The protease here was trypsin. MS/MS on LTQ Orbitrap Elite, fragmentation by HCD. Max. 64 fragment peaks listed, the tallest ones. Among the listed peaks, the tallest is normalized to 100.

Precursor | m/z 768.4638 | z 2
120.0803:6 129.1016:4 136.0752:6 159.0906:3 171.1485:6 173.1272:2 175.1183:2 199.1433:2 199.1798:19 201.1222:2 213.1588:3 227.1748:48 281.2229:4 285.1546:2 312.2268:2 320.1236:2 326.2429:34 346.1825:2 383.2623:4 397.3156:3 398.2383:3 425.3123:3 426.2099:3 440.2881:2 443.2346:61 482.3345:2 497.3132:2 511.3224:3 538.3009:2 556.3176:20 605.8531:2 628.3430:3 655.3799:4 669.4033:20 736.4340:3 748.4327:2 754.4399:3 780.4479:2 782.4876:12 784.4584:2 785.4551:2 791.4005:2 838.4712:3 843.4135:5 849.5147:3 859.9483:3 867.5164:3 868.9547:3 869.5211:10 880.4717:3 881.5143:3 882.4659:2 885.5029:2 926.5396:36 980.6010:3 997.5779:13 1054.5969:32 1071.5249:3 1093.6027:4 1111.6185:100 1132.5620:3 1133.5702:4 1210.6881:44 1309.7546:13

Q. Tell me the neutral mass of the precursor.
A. 1534.913 Da, found by subtracting 1.00728 from the m/z and multiplying the difference by 2.

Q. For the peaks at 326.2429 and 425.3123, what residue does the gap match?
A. The step is 99.0694; valine (V) has residue mass 99.0684 and matches it.

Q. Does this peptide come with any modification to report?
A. No, nothing to report.

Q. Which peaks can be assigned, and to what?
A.
175.1183	y1
346.1825	y4
443.2346	y5
556.3176	y6
669.4033	y7
782.4876	y8
869.5211	y9
926.5396	y10
997.5779	y11
1054.5969	y12
1111.6185	y13
1210.6881	y14
605.8531	y14²⁺
1309.7546	y15
655.3799	y15²⁺
227.1748	b2
326.2429	b3
425.3123	b4
482.3345	b5
754.4399	b9
980.6010	b11
426.2099	y5-NH3
1093.6027	y13-H2O
736.4340	b9-H2O
849.5147	b10-H2O
199.1798	a2
397.3156	a4
171.1485	int VV-CO
173.1272	int SL-CO
199.1433	int VV
201.1222	int SL
213.1588	int LV
285.1546	int VGGA
312.2268	int LVV

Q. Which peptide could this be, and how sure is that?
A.
1. LLVVGGAGSLLLPGGGR (secure)

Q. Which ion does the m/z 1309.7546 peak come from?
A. m/z 1309.7546 represents y15, namely the last 15 residues (VVGGAGSLLLPGGGR), charge 1+.